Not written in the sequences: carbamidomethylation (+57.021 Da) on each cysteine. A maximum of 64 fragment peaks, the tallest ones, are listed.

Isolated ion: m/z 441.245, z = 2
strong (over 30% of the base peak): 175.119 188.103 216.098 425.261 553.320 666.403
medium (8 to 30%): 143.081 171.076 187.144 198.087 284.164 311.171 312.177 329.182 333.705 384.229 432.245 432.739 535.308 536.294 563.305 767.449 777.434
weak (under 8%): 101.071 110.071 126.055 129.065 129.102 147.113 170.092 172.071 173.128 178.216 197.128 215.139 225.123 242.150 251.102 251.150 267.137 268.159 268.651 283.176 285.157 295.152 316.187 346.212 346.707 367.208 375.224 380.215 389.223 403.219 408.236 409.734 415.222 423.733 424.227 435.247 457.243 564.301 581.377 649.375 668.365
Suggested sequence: SQISKYR
Confidence: 35%
Next best: other (confidence 65%)
Measured neutral mass: 880.475 Da
Assigned peaks: imm. Q at 101.07, y1 at 175.12, a2 at 188.10, b2-H2O at 198.09, b2 at 216.10, QI internal at 242.15, y4-H2O++ at 268.16, y4-NH3++ at 268.65, b3-H2O at 311.17, b3 at 329.18, y5++ at 333.71, y6-NH3++ at 389.22, precursor-H2O++ at 432.25, precursor-NH3++ at 432.74, y4-H2O at 535.31, y4-NH3 at 536.29, y4 at 553.32, y5-NH3 at 649.38, y5 at 666.40, y6-NH3 at 777.43

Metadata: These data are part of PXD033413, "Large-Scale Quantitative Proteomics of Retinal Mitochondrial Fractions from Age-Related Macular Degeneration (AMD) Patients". Species of origin: Homo sapiens. Conditions of this sample: material: retinal pigment epithelium, organelle-enriched fraction; clinical group: early AMD (Minnesota Grading System stage 2). For digestion, trypsin was used. The measurements were made on Orbitrap Fusion Lumos.